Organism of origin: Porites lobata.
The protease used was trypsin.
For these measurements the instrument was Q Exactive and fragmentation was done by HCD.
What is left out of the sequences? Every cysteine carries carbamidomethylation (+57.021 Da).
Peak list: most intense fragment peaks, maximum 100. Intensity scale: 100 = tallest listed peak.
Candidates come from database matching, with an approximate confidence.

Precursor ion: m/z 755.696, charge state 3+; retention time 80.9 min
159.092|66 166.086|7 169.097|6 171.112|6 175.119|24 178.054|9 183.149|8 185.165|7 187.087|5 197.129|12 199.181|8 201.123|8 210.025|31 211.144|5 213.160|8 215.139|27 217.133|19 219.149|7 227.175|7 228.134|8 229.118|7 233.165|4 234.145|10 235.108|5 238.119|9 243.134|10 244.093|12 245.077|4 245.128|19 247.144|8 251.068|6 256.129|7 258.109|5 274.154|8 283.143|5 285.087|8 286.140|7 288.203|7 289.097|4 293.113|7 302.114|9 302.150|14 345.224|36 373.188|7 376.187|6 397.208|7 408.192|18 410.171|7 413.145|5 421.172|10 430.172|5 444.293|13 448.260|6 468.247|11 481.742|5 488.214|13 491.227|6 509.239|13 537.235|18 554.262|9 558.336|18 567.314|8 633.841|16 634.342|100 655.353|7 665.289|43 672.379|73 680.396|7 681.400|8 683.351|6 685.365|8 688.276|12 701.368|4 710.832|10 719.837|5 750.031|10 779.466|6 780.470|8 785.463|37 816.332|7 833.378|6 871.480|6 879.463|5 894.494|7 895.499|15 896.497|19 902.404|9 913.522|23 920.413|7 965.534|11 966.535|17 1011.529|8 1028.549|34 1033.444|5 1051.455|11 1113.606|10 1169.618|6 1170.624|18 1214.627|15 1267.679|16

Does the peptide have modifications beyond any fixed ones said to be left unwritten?
None to report.

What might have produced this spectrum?
PFYEQPASMWDQLNNVGLR, firm, 99%

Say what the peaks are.
672.379 → y6
159.092 → immonium W
665.289 → b5
785.463 → y7
345.224 → y3
1028.549 → y9
175.119 → y1
913.522 → y8
245.128 → b2
896.497 → y8-NH3
217.133 → a2
537.235 → b4
408.192 → b3
558.336 → y5
1214.627 → y10
444.293 → y4
509.239 → a4
244.093 → DQ internal
688.276 → PASMWD internal
1051.455 → b9
421.172 → YEQ internal
302.114 → WD internal
238.119 → PAS-H2O internal
902.404 → b8-H2O
1011.529 → y9-NH3
228.134 → LN internal
293.113 → YE internal
655.353 → y6-NH3
256.129 → PAS internal
288.203 → y2
920.413 → b8
833.378 → b7
169.097 → PA internal
171.112 → GL internal
430.172 → WDQ internal
1033.444 → b9-H2O
258.109 → EQ internal

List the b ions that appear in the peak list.
b2, b3, b4, b5, b7, b8 and b9.